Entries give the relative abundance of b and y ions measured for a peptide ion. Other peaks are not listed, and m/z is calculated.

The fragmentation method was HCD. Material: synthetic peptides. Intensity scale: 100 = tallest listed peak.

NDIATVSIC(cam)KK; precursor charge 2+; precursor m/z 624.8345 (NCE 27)
* 1019.592 -> 16 y9;
* 906.508 -> 100 y8;
* 835.471 -> 57 y7;
* 734.423 -> 22 y6;
* 635.354 -> 36 y5;
* 614.314 -> 2 b6;
* 567.813 -> 12 y10 2+;
* 548.323 -> 7 y4;
* 515.246 -> 5 b5;
* 510.300 -> 34 y9 2+;
* 453.758 -> 7 y8 2+;
* 435.238 -> 12 y3;
* 418.239 -> 3 y7 2+;
* 414.198 -> 14 b4;
* 343.161 -> 67 b3;
* 275.208 -> 5 y2;
* 230.077 -> 71 b2;
* 147.113 -> 7 y1

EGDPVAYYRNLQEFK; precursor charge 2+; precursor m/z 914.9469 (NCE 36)
* 1535.713 -> 8 b13;
* 1527.795 -> 11 y12;
* 1430.743 -> 21 y11;
* 1406.670 -> 9 b12;
* 1331.674 -> 81 y10;
* 1278.611 -> 9 b11;
* 1260.637 -> 60 y9;
* 1165.527 -> 10 b10;
* 1097.574 -> 44 y8;
* 1051.484 -> 3 b9;
* 934.510 -> 21 y7;
* 778.409 -> 10 y6;
* 764.401 -> 53 y12 2+;
* 732.320 -> 9 b7;
* 715.875 -> 4 y11 2+;
* 666.341 -> 14 y10 2+;
* 664.366 -> 9 y5;
* 630.822 -> 3 y9 2+;
* 569.257 -> 24 b6;
* 498.219 -> 23 b5;
* 423.224 -> 16 y3;
* 399.151 -> 17 b4;
* 302.098 -> 42 b3;
* 294.181 -> 100 y2;
* 187.071 -> 2 b2;
* 147.113 -> 80 y1

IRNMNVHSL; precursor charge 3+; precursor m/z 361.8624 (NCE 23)
* 728.387 -> 4 b6;
* 629.319 -> 10 b5;
* 569.304 -> 41 y5;
* 515.276 -> 35 b4;
* 485.748 -> 49 y8 2+;
* 476.743 -> 16 b8 2+;
* 455.261 -> 32 y4;
* 433.227 -> 7 b7 2+;
* 384.235 -> 100 b3;
* 356.193 -> 47 y3;
* 270.192 -> 10 b2;
* 219.134 -> 9 y2;
* 132.102 -> 22 y1;
* 110.071 -> 29 imm H

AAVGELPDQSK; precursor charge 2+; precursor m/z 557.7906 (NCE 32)
* 972.500 -> 13 y9;
* 873.431 -> 78 y8;
* 816.410 -> 11 y7;
* 687.367 -> 30 y6;
* 574.283 -> 100 y5;
* 486.753 -> 2 y9 2+;
* 477.230 -> 5 y4;
* 428.214 -> 3 b5;
* 362.203 -> 9 y3;
* 344.187 -> 5 y6 2+;
* 299.171 -> 4 b4;
* 287.645 -> 3 y5 2+;
* 242.150 -> 9 b3;
* 234.145 -> 4 y2;
* 147.113 -> 2 y1;
* 143.081 -> 24 b2

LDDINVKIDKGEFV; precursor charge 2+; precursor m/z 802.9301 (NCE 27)
* 1340.706 -> 23 b12;
* 1261.715 -> 5 y11;
* 1211.663 -> 5 b11;
* 1154.642 -> 10 b10;
* 1148.631 -> 46 y10;
* 1034.588 -> 28 y9;
* 1026.547 -> 17 b9;
* 935.520 -> 75 y8;
* 911.520 -> 19 b8;
* 807.425 -> 42 y7;
* 798.436 -> 10 b7;
* 746.388 -> 22 y13 2+;
* 744.391 -> 63 b13 2+;
* 694.341 -> 32 y6;
* 688.875 -> 76 y12 2+;
* 670.856 -> 52 b12 2+;
* 670.341 -> 41 b6;
* 631.361 -> 38 y11 2+;
* 579.314 -> 22 y5;
* 574.819 -> 23 y10 2+;
* 571.272 -> 29 b5;
* 457.229 -> 19 b4;
* 451.219 -> 5 y4;
* 344.145 -> 100 b3;
* 265.155 -> 60 y2;
* 229.118 -> 23 b2